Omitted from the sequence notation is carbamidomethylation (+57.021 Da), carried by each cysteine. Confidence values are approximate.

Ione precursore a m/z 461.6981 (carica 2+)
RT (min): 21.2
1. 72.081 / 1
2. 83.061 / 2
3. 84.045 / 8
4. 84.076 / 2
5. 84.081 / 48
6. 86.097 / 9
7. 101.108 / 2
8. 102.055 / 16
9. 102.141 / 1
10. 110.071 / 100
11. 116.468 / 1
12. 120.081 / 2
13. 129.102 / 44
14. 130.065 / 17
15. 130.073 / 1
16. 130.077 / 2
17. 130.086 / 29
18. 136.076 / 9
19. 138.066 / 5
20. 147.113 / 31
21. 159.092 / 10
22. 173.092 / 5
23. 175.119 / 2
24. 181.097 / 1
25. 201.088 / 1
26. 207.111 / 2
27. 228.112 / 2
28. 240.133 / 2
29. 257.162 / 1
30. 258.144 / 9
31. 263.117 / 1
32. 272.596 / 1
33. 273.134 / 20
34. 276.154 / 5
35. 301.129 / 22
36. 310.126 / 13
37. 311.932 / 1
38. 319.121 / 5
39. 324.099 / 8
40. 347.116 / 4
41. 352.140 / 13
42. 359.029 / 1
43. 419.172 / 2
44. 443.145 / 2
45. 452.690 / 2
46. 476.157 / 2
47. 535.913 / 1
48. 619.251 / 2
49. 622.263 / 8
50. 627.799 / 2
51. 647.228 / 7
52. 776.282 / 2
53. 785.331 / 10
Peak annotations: 147.113 y(1); 276.154 y(2); 622.263 y(4); 785.331 y(5); 301.129 b(2); 647.228 b(4); 776.282 b(5); 129.102 y(1)-H2O; 130.086 y(1)-NH3; 258.144 y(2)-H2O; 443.145 b(3)-H2O; 273.134 a(2); 452.690 precursor-H2O^2+; 319.121 internal-CW-CO; 324.099 internal-YC; 347.116 internal-CW; 476.157 internal-CWE; 84.045 imm E-H2O; 84.081 imm K-NH3; 101.108 imm K; 102.055 imm E; 110.071 imm H; 136.076 imm Y; 159.092 imm W
Assignment: HYCWEK (prob. 85%)
Modifications: only the fixed ones
Formula: C42H55N11O11S
Error: +1.4 ppm
Cleavages seen: 4 of 5
Stretches of unproven order: C3-W4

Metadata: The material is from Homo sapiens. Sample details: strain: LoVo. The protein sample was treated with trypsin for digestion. Precursor fragmentation: HCD.